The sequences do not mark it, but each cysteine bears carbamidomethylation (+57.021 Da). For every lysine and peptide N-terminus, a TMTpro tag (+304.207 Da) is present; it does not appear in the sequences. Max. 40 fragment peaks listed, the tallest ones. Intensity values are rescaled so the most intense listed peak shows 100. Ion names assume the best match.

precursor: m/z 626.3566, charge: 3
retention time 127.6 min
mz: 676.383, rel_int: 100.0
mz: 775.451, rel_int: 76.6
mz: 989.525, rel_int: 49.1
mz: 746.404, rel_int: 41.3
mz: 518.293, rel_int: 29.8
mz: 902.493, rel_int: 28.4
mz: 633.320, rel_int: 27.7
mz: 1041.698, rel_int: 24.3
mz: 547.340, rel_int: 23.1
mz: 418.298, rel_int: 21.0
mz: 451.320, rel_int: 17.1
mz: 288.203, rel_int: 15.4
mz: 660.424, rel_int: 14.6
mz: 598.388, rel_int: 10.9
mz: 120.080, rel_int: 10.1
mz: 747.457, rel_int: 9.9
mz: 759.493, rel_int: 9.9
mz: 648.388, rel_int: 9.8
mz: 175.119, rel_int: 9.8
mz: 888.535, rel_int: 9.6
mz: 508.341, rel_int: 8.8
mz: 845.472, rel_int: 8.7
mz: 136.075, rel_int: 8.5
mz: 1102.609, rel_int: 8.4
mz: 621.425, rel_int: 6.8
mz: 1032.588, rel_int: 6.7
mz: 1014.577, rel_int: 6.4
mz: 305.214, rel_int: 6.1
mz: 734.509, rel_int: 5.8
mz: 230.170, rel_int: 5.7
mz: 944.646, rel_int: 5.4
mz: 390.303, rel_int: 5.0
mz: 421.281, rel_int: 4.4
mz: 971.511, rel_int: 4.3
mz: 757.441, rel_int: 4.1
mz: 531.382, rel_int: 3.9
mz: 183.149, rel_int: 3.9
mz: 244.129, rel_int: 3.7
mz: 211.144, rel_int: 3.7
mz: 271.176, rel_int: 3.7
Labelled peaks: 175.119 -> y1, 288.203 -> y2, 518.293 -> y4, 633.320 -> y5, 746.404 -> y6, 845.472 -> y7, 902.493 -> y8, 989.525 -> y9, 1102.609 -> y10, 418.298 -> b1, 547.340 -> b2, 676.383 -> b3, 775.451 -> b4, 888.535 -> b5, 1032.588 -> b7, 271.176 -> y2-NH3, 971.511 -> y9-H2O, 757.441 -> b4-H2O, 1014.577 -> b7-H2O, 390.303 -> a1, 648.388 -> a3, 747.457 -> a4, 244.129 -> internal SGV, 305.214 -> whole tag
Interpretation: IEEVLSGVLDTELR
Confidence: secure
Competing matches: none
Chemical formula: C76[13C]7H142N18[15N]2O28
Calculated monoisotopic mass: 1876.0478 Da
Mass error: +0.1 ppm
Matched intensity: 78%
Bonds covered: 12 of 13
Residues whose order the peaks leave open: T11-E12

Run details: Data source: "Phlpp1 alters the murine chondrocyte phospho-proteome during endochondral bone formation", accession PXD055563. Sampled organism(s): Mus musculus. The sample: material: chondrocytes; extract: total protein (unenriched); fraction: 05. Digestion was done with trypsin. Analysis was carried out on Orbitrap Fusion Lumos.